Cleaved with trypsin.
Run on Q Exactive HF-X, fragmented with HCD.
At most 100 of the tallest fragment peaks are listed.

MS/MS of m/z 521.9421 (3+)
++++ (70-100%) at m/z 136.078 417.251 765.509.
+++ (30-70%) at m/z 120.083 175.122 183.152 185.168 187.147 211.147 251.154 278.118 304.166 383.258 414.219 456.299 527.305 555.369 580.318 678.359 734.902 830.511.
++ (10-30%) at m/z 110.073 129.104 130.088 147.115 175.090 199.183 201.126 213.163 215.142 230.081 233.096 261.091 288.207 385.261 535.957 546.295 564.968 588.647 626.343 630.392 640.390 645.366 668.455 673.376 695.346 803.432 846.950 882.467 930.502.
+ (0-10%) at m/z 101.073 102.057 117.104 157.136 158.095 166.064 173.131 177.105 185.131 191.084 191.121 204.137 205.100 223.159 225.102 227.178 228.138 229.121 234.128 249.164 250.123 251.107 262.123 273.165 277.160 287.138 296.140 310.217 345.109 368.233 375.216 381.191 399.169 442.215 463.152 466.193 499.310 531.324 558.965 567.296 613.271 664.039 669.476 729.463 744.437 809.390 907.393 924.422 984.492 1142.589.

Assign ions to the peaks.
* 175.122 = y1
* 304.166 = y2
* 417.251 = y3
* 580.318 = y4
* 695.346 = y5
* 809.390 = y6
* 924.422 = y7
* 251.154 = b2
* 414.219 = b3
* 527.305 = b4
* 640.390 = b5
* 984.492 = b8
* 158.095 = y1-NH3
* 287.138 = y2-NH3
* 907.393 = y7-NH3
* 223.159 = a2
* 499.310 = a4
* 345.109 = internal N[Deamidated]ND
* 102.057 = Imm-E
* 110.073 = Imm-H
* 136.078 = Imm-Y

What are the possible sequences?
{"LHYLIN[Deamidated]NDYIER": "85%", "LHYLINN[Deamidated]DYIER": "10%"}
The peaks do not settle the modification site.

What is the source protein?
Ribonucleoside-diphosphate reductase (CNY62_10775, A0A1D2L5W9, Brochothrix thermosphacta), residues 64 to 75 (shared; other genes: 1).

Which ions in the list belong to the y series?
y1, y2, y3, y4, y5, y6 and y7.

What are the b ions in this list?
b2, b3, b4, b5 and b8.

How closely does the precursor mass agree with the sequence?
Referenced to the computed m/z of 521.9316, the error is +20.2 ppm.